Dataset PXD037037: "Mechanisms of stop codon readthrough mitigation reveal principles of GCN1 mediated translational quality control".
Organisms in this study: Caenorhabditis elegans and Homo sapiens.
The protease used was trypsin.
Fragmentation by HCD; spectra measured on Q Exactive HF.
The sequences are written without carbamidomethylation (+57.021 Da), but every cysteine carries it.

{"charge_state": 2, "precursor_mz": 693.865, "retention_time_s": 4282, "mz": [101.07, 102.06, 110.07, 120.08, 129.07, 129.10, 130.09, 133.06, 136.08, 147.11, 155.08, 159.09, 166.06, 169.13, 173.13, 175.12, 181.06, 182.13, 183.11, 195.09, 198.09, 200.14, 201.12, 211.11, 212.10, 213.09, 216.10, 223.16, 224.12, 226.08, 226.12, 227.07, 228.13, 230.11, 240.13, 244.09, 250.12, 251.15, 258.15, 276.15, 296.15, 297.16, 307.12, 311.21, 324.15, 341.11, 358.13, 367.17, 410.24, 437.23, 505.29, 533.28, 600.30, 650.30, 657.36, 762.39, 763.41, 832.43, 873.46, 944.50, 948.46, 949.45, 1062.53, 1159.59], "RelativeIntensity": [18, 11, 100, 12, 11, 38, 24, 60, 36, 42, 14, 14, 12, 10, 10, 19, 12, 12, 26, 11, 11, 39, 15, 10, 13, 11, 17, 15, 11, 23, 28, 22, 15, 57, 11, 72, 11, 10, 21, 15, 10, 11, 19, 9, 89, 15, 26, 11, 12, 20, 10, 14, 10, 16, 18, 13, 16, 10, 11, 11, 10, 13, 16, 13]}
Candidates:
1. QVSQAAIDNAIEK, probability 90%
Modifications: none
Molecular formula: C58H99N17O22
Calculated mass: 1385.7151 Da
Explained intensity: 23%
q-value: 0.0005
Protein: Endoplasmic reticulum-like protein (CELE_K04F10.3, O44769)
Taxon: Caenorhabditis elegans
Measured neutral mass: 1385.715 Da
Order taken from the database: Q1-V2, S3-Q4, A6-I11
Annotated peaks:
y1	147.11
a2	200.14
y1-H2O	129.10
y1-NH3	130.09
y2-H2O	258.15
y8++	437.23
a1	101.07
y2	276.15
b2	228.13
y11	1159.59
b3-H2O	297.16
imm(E)	102.06
y9	944.50
y8	873.46
b2-NH3	211.11